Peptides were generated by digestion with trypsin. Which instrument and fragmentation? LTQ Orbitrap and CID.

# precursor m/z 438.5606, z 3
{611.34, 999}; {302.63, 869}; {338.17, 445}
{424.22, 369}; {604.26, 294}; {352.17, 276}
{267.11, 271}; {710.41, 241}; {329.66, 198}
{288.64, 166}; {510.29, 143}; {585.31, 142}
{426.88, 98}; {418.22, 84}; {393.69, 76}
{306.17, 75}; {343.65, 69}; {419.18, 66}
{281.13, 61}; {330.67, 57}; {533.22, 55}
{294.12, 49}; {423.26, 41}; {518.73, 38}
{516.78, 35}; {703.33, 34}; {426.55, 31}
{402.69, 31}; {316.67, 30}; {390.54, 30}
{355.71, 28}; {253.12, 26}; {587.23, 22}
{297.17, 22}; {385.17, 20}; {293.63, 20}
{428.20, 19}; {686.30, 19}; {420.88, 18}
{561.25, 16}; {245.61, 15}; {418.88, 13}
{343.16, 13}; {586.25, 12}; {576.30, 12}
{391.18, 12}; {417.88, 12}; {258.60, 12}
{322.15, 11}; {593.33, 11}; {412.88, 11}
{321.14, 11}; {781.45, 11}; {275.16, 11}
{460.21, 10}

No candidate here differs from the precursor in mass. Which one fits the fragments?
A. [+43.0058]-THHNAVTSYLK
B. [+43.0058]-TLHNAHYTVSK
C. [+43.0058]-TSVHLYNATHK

A

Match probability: 0.85
Fragment ions:
- 258.60: b4-NH3++
- 267.11: b4++
- 293.63: b5-H2O++
- 294.12: b5-NH3++
- 297.17: y5-H2O++
- 302.63: b5++
- 306.17: y5++
- 343.16: b6-H2O++
- 343.65: b6-NH3++
- 352.17: b6++
- 355.71: y6++
- 390.54: y10+++
- 391.18: a3
- 393.69: b7-H2O++
- 402.69: b7++
- 419.18: b3
- 423.26: y3
- 460.21: HHNA internal
- 510.29: y4
- 516.78: y9++
- 518.73: b9-H2O++
- 533.22: b4
- 576.30: y10-H2O++
- 585.31: y10++
- 586.25: b5-H2O
- 587.23: b5-NH3
- 593.33: y5-H2O
- 604.26: b5
- 611.34: y5
- 686.30: b6-NH3
- 703.33: b6
- 710.41: y6
- 781.45: y7